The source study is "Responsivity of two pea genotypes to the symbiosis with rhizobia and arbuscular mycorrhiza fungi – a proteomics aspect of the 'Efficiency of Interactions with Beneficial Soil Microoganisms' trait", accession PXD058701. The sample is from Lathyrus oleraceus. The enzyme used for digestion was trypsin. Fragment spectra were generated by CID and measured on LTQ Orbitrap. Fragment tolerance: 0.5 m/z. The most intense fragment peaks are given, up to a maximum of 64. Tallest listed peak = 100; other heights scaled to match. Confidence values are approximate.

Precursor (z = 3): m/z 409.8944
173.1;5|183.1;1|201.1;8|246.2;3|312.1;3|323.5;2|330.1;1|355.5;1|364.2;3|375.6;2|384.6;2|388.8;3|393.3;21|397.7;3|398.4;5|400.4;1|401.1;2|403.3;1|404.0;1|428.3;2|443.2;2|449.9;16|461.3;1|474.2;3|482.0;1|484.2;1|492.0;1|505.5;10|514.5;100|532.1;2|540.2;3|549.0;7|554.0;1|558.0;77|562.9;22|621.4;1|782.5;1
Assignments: y2 246.2, y7^2+ 393.3, y8^2+ 449.9, y9^2+ 514.5, y10^2+ 558.0, b2 201.1, b4 443.2, b5 540.2, y9-H2O^2+ 505.5, y10-H2O^2+ 549.0, b3-H2O 312.1, a2 173.1
Sequence: ISELPKANEAR (almost certain, 99%)
Modifications: none
Chemical formula: C52H90N16O18
Error: -0.4 ppm
Backbone bonds with an ion: 6 of 10
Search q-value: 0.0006
Species: Pisum sativum
Residues whose order the peaks leave open: K6-E9, A10-R11